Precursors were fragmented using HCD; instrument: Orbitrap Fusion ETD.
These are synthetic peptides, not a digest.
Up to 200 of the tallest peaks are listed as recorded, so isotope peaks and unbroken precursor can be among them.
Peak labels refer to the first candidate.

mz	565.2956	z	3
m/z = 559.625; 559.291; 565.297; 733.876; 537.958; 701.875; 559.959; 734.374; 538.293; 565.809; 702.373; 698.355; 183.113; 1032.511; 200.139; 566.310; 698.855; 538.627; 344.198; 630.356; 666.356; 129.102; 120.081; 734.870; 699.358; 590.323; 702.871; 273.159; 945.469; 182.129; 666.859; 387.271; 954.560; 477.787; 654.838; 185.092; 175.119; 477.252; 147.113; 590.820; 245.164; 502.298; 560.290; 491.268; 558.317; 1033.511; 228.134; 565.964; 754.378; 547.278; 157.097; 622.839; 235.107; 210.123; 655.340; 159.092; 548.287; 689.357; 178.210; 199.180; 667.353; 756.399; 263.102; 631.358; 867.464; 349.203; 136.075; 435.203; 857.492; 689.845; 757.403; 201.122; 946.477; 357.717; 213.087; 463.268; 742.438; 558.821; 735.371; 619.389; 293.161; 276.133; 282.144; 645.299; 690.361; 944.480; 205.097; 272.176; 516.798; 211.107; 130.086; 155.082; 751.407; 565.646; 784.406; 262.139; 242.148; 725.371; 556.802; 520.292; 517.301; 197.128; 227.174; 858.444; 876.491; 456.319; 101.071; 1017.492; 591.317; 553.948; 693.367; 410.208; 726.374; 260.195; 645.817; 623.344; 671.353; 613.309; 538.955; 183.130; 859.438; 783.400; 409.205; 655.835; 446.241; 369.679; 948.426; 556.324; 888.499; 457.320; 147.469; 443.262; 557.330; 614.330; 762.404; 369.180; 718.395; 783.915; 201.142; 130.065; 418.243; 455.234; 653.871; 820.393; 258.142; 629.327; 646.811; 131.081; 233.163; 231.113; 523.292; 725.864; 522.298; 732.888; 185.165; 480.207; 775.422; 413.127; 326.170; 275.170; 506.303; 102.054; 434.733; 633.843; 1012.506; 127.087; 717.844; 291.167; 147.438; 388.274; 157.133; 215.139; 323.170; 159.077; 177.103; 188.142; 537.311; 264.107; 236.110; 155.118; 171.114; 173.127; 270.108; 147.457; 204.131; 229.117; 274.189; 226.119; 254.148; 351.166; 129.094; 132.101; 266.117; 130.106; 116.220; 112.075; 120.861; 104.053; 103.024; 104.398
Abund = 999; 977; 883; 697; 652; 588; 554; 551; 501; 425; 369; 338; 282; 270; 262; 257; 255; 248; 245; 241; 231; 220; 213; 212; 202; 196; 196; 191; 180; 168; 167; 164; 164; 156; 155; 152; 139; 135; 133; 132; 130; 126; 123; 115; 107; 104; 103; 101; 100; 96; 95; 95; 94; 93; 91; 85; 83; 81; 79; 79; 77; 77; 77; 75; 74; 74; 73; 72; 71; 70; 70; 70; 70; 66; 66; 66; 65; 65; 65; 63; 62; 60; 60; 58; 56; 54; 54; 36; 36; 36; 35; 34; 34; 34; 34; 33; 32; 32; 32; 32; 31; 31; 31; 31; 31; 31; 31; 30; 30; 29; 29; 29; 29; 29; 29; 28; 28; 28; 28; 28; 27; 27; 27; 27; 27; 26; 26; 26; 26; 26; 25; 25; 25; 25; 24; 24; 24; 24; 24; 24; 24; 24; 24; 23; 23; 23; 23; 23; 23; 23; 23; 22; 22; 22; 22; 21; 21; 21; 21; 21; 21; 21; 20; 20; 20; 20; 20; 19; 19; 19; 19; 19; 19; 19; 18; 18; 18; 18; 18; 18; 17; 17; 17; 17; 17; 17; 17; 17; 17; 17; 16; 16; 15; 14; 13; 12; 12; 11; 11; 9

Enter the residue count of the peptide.
14 residues long.

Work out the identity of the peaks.
101.071	a1
102.054	Imm-E
104.053	Imm-M
120.081	Imm-F
175.119	y1
200.139	a2
201.142	a2 iso1
210.123	b2-18
211.107	b2-17
228.134	b2
258.142	int VAS
274.189	y2
282.144	b3-17
369.180	b4-17
387.271	y3
388.274	y3 iso1
502.298	y4
516.798	y8^2
517.301	y8^2 iso1
558.317	y9-64^2
558.821	y9-64^2 iso1
559.291	precursor-18^3
559.625	precursor-18^3 iso1
559.959	precursor-18^3 iso2
560.290	precursor-18^3 iso3
565.297	precursor^3
590.323	y9^2
590.820	y9^2 iso1
591.317	y9^2 iso2
622.839	y10-64^2
623.344	y10-64^2 iso1
630.356	y5
631.358	y5 iso1
645.299	b11-18^2
654.838	y10^2
655.340	y10^2 iso1
655.835	y10^2 iso2
666.356	y11-64^2
666.859	y11-64^2 iso1
667.353	y11-64^2 iso2
689.845	y11-17^2
698.355	y11^2
698.855	y11^2 iso1
699.358	y11^2 iso2
701.875	y12-64^2
702.373	y12-64^2 iso1
702.871	y12-64^2 iso2
733.876	y12^2
734.374	y12^2 iso1
734.870	y12^2 iso2
735.371	y12^2 iso3
751.407	y13-64^2
754.378	b7-64
783.400	y13^2
783.915	y13^2 iso1
784.406	y13^2 iso2
876.491	y7
948.426	b8-17

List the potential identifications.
{"QVASEM[Oxidation]RFVQDLVR": "secure"}

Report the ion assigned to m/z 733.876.
The ion y12^2 gives the peak at m/z 733.876; it corresponds to the last 12 residues (ASEMRFVQDLVR), charge 2+.

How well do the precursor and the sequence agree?
Computed m/z 565.2945, giving +1.9 ppm error.

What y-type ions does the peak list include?
y1, y2, y3, y4, y5, y7, y8, y9, y10, y11, y12 and y13.

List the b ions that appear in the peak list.
b2.